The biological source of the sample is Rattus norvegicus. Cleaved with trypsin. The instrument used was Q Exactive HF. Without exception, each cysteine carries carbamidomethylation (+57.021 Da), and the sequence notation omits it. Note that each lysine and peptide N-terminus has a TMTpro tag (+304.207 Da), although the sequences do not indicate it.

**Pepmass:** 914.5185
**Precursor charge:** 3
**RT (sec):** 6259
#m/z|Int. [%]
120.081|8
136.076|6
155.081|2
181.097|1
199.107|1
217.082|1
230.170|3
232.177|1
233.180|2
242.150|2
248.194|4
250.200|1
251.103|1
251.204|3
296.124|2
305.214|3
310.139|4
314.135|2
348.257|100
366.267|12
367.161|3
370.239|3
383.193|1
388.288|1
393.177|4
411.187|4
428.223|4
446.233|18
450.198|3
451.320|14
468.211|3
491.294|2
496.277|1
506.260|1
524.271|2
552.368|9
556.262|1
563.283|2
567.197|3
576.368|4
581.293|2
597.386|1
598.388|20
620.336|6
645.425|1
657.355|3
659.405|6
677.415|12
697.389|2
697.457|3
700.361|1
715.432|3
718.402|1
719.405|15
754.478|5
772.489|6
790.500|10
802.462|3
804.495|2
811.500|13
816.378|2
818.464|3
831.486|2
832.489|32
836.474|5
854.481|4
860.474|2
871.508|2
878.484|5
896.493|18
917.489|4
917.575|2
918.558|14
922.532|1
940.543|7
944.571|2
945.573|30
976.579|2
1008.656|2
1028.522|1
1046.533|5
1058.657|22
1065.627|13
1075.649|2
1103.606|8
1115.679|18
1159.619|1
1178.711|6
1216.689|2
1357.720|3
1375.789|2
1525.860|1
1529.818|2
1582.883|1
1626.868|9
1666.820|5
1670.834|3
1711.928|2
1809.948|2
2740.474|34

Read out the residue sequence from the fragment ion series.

The precursor, m/z 914.5185 with charge state 3+, has neutral mass 2740.534 Da.

y series, C-terminal end first, starting from the mass of water plus a proton (19.018):
y1 451.320: +432.302 = K(+304.21)
y2 598.388: +147.068 = F
y3 697.457: +99.069 = V
y4 754.478: +57.021 = G
y5 811.500: +57.022 = G
y6 940.543: +129.043 = E
y7 1103.606: +163.063 = Y
y8 1216.689: +113.083 = L/I
y? 1529.818: +313.129 = a gap that this step does not resolve
y? 1626.868: +97.050 = P
MH+ exceeds the last y ion by 1114.67, corresponding to a gap that this step does not resolve

Reading the b ions from the N-terminus, with a proton (1.007) as the start:
b1 491.294: +490.287 = W with the terminal +304.21
b2 620.336: +129.042 = E
b3 719.405: +99.069 = V
b4 832.489: +113.084 = L/I
b5 945.573: +113.084 = L/I
b6 1058.657: +113.084 = L/I
b7 1115.679: +57.022 = G
b? 1525.860: +410.181 = a gap that this step does not resolve

These singly charged ions give only part of the sequence: WEVLLLGP[313.129 Da]LYEGGVFK. Any L could be I.

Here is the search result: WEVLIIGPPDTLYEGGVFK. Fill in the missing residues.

Gap 313.129 -> PDT (313.127)
Total: 2740.534 Da calculated, 2740.534 Da from the precursor.

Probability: 99%
Fragment ions: 451.320 [y1] | 598.388 [y2] | 697.457 [y3] | 754.478 [y4] | 811.500 [y5] | 940.543 [y6] | 1103.606 [y7] | 1216.689 [y8] | 1529.818 [y11] | 1626.868 [y12] | 491.294 [b1] | 620.336 [b2] | 719.405 [b3] | 832.489 [b4] | 945.573 [b5] | 1058.657 [b6] | 1115.679 [b7] | 1525.860 [b11] | 922.532 [y6-H2O] | 804.495 [a4] | 917.575 [a5] | 296.124 [int(PDT-H2O)] | 310.139 [int(PPD)] | 314.135 [int(PDT)] | 367.161 [int(GPPD)] | 411.187 [int(PPDT)] | 524.271 [int(PPDTL)] | 120.081 [imm F] | 136.076 [imm Y] | 305.214 [tag ion]